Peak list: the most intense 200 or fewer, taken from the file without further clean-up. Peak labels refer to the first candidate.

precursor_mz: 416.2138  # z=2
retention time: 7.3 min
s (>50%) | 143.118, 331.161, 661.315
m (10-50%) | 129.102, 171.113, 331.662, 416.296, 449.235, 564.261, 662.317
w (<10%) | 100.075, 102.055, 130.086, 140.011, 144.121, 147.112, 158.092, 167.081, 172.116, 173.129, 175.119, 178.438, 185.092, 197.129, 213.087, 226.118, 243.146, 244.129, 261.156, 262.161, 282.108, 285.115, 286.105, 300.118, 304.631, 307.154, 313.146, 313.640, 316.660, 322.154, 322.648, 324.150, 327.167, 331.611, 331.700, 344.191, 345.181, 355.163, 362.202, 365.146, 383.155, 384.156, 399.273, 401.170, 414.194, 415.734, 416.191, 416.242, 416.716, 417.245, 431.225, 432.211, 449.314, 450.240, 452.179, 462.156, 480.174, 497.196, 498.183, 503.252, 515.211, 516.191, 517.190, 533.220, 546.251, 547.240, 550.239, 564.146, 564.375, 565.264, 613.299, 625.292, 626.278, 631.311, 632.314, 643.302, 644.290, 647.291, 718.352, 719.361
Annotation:
147.112,y1 +K
261.156,y2 +N
362.202,y3 +T
449.235,y4 +S
564.261,y5 +D
661.315,y6 +P
331.161,y6++
171.113,b2 +AV
129.102,y1-H2O
130.086,y1-NH3
243.146,y2-H2O
244.129,y2-NH3
344.191,y3-H2O
431.225,y4-H2O
432.211,y4-NH3
546.251,y5-H2O
547.240,y5-NH3
643.302,y6-H2O
644.290,y6-NH3
322.154,y6-H2O++
322.648,y6-NH3++
143.118,a2
185.092,internal PD-CO
197.129,internal VP
213.087,internal PD
282.108,internal PDS-H2O
300.118,internal PDS
515.211,internal PDSTN
144.121,a2 isotope
172.116,b2 isotope
262.161,y2 isotope
331.662,y6++ isotope
450.240,y4 isotope
565.264,y5 isotope
662.317,y6 isotope
Peptide call: AVPDSTNK
Confidence: 99%
Other candidates: none
PTMs: none
Monoisotopic mass: 830.4134 Da
Precursor mass error: -0.4 ppm
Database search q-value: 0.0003
Source protein: General substrate transporter (Amuc_0419, B2UNE5)
Residues: 493-500
Taxon: Akkermansia muciniphila
Observed mass: 830.413 Da

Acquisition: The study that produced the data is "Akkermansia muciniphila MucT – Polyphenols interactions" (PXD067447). The sample derives from Akkermansia muciniphila ATCC BAA-835. The protease here was trypsin. Data were collected with HCD fragmentation on Orbitrap Exploris 480.